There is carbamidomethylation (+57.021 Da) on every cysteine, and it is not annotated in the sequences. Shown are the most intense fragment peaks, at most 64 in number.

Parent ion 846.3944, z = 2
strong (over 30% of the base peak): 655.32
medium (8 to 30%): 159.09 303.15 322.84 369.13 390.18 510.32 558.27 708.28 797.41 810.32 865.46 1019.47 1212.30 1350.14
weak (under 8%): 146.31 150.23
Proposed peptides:
#1 QPCAGPDTPIPPASHF - 90%
PTMs: only the fixed ones; Monoisotopic mass: 1690.7773 Da; Precursor error: -1.8 ppm; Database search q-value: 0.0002; Observed mass: 1690.774 Da; Cleavage: one end was not made by the enzyme
Ions assigned:
mz,ion
303.15,y_2
390.18,y_3
558.27,y_5
655.32,y_6
865.46,y_8
369.13,b_3-NH3
708.28,b_7-H2O
810.32,b_8-NH3
1019.47,b_10-H2O

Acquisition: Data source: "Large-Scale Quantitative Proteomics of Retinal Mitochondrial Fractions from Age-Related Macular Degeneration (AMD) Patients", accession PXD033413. The analysed material came from Homo sapiens. Conditions of this sample: material: retinal pigment epithelium, organelle-enriched fraction; clinical group: no AMD (Minnesota Grading System stage 1). Peptides were produced with trypsin as the protease. MS/MS acquired on Orbitrap Fusion Lumos.